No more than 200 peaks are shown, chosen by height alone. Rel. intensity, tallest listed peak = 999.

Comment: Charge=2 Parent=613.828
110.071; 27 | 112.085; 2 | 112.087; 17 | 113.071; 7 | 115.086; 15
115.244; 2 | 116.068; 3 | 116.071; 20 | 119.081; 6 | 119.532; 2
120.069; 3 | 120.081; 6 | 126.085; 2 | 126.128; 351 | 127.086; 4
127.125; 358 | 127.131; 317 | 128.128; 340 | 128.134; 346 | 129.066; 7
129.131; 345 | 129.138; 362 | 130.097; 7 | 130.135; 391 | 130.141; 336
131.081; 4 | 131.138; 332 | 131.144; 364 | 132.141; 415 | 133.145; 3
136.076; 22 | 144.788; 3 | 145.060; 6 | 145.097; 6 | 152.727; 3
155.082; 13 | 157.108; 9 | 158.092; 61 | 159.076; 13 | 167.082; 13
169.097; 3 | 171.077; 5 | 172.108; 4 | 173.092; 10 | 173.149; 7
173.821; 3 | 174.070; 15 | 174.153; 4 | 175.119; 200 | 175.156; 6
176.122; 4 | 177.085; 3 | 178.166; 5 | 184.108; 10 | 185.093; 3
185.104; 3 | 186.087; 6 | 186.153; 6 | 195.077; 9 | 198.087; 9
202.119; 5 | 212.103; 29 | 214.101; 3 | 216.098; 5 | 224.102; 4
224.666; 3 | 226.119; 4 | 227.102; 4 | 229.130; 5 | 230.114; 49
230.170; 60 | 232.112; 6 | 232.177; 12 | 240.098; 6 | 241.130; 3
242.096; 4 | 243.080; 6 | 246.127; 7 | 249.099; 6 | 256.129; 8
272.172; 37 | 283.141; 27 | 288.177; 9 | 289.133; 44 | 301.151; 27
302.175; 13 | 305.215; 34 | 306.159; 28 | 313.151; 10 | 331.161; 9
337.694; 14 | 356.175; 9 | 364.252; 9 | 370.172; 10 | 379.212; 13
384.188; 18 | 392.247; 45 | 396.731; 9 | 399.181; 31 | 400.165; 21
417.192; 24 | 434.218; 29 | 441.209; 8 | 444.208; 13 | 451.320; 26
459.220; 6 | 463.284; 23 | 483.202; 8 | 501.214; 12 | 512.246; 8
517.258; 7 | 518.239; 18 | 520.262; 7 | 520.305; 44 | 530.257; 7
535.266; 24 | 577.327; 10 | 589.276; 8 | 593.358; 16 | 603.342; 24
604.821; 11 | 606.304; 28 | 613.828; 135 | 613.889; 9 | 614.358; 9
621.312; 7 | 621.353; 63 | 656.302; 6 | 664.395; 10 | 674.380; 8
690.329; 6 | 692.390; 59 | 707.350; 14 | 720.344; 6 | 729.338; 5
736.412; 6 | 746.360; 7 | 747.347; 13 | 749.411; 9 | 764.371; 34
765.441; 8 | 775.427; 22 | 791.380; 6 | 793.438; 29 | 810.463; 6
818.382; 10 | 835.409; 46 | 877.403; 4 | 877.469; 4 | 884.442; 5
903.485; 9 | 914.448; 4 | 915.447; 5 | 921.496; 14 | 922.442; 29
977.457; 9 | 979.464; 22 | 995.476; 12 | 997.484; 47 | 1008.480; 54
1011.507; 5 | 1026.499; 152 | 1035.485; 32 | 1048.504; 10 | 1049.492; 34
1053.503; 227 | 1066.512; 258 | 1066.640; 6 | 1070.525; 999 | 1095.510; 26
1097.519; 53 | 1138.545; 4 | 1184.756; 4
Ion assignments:
* 112.09 = imm. R-NH3
* 126.13 = tag reporter
* 127.13 = tag reporter
* 127.13 = tag reporter
* 128.13 = tag reporter
* 128.13 = tag reporter
* 129.13 = tag reporter
* 129.14 = tag reporter
* 130.14 = tag reporter
* 130.14 = tag reporter
* 131.14 = tag reporter
* 131.14 = tag reporter
* 132.14 = tag reporter
* 133.15 = tag reporter
* 157.11 = y1-H2O
* 158.09 = y1-NH3
* 175.12 = y1
* 176.12 = y1 isotope
* 212.10 = internal-AGT-H2O
* 230.11 = internal-AGT
* 283.14 = internal-ATQ-H2O
* 289.13 = y2-NH3
* 301.15 = internal-ATQ
* 305.22 = whole tag
* 306.16 = y2
* 331.16 = internal-GTAT
* 364.25 = a1
* 392.25 = b1
* 417.19 = y3-NH3
* 434.22 = y3
* 463.28 = b2
* 517.26 = y4-H2O
* 518.24 = y4-NH3
* 520.31 = b3
* 535.27 = y4
* 589.28 = y5-NH3
* 593.36 = a4
* 603.34 = b4-H2O
* 604.82 = precursor-H2O++
* 606.30 = y5
* 613.83 = precursor++
* 621.35 = b4
* 664.40 = a5
* 674.38 = b5-H2O
* 690.33 = y6-NH3
* 692.39 = b5
* 707.35 = y6
* 746.36 = y7-H2O
* 747.35 = y7-NH3
* 764.37 = y7
* 765.44 = a6
* 775.43 = b6-H2O
* 793.44 = b6
* 818.38 = y8-NH3
* 835.41 = y8
* 903.49 = b7-H2O
* 921.50 = b7
Match: (tmtpro)-SAGTATQMR (prob. 0.99)
PTMs: a TMTpro tag on the N-terminus
Chemical formula: C43[13C]7H88N14[15N]2O17S
Intensity explained: 66%
Measured neutral mass: 1225.641 Da
Residues whose order the peaks leave open: none

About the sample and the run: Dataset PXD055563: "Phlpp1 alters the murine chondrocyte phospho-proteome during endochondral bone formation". The origin of the sample is Mus musculus. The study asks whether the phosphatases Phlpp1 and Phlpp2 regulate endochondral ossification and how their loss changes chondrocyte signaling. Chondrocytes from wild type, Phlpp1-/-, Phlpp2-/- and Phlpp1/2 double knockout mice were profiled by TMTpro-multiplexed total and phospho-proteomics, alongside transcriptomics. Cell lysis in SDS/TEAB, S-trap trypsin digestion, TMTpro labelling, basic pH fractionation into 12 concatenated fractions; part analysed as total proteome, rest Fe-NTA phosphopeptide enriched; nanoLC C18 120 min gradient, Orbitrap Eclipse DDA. Sample conditions: material: chondrocytes; extract: total protein (unenriched); fraction: 08. Enzymatic digestion was performed using trypsin.